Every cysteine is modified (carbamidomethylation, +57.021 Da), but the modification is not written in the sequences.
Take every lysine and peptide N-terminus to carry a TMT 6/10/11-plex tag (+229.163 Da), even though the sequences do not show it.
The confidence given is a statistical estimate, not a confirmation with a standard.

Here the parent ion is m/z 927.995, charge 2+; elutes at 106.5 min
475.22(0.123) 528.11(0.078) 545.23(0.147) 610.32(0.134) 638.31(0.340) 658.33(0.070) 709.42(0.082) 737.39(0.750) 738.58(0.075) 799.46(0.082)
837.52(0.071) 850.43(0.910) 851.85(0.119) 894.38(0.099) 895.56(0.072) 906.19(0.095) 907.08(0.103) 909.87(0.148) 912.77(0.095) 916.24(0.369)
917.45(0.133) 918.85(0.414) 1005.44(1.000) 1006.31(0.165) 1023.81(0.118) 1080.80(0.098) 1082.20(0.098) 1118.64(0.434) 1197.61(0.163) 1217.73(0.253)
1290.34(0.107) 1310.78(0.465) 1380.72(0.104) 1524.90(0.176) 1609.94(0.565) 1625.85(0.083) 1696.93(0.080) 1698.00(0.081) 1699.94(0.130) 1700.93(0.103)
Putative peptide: TGSYVLPSYLPSDAR
Reliability: 99%
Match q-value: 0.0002 | Protein: non-specific serine/threonine protein kinase (PAPYR_9406, A0ABQ8UE45) | Position in protein: 264-278 | Neutral mass: 1853.975 Da
Peak annotations:
* 475.22 = b3
* 528.11 = y5-NH3
* 545.23 = y5
* 610.32 = a4
* 638.31 = b4
* 658.33 = y6
* 709.42 = a5
* 737.39 = b5
* 738.58 = b5+i
* 850.43 = b6
* 918.85 = parent-H2O^2
* 1005.44 = y9
* 1006.31 = y9+i
* 1118.64 = y10
* 1197.61 = b9
* 1217.73 = y11
* 1310.78 = b10
* 1380.72 = y12
* 1524.90 = y14
* 1609.94 = b13

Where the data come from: Sample organism: Paratrimastix pyriformis. The sample: material: cells; tmt channels: differential centrifugation subcellular fractions (LOPIT). Protein digestion was performed with trypsin. Fragmentation by CID; spectra measured on Orbitrap Fusion. Fragment tolerance: 0.5 m/z.